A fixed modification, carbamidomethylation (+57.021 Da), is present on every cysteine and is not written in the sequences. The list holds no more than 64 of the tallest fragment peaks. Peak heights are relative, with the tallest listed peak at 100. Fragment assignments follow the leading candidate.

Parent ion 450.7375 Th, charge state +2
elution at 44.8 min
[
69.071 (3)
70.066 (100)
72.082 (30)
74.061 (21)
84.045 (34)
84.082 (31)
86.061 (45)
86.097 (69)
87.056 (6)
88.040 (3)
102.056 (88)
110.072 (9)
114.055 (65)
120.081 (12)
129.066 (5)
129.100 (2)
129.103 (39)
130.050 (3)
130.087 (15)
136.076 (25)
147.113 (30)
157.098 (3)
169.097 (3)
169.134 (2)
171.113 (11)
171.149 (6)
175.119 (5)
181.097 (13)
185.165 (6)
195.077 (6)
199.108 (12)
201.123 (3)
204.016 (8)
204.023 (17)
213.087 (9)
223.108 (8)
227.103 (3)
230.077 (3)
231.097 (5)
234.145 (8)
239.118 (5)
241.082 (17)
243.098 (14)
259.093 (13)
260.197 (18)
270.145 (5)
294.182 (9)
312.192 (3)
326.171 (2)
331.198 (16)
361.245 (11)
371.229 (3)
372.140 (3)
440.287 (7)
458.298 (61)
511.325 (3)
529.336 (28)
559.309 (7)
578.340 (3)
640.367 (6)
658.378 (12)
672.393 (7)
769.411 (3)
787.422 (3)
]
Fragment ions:
| m/z | ion |
|---|---|
| 147.113 | y1 +K |
| 260.197 | y2 +L |
| 361.245 | y3 +T |
| 458.298 | y4 +P |
| 529.336 | y5 +A |
| 658.378 | y6 +E |
| 787.422 | y7 +E |
| 114.055 | b1 +(ac)-A |
| 243.098 | b2 +E |
| 372.140 | b3 +E |
| 129.103 | y1-H2O |
| 130.087 | y1-NH3 |
| 440.287 | y4-H2O |
| 511.325 | y5-H2O |
| 640.367 | y6-H2O |
| 769.411 | y7-H2O |
| 86.061 | a1 |
| 169.097 | int AP |
| 171.113 | int PT-CO |
| 181.097 | int PT-H2O |
| 199.108 | int PT |
| 231.097 | int EE-CO |
| 241.082 | int EE-H2O |
| 259.093 | int EE |
| 270.145 | int APT |
| 294.182 | int PTL-H2O |
| 312.192 | int PTL |
| 70.066 | imm P |
| 74.061 | imm T |
| 84.045 | imm E-H2O |
| 84.082 | imm K-NH3 |
| 86.097 | imm L/I |
| 102.056 | imm E |
Proposed peptides: {"(ac)-AEEAPTLK": "99%"}
Modified residues: acetylation on the N-terminus
Calculated mass: 899.4600 Da
Cleavages seen: 7 of 7
Neutral mass: 899.460 Da

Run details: Protease for the digest: trypsin. Data were collected on Q Exactive.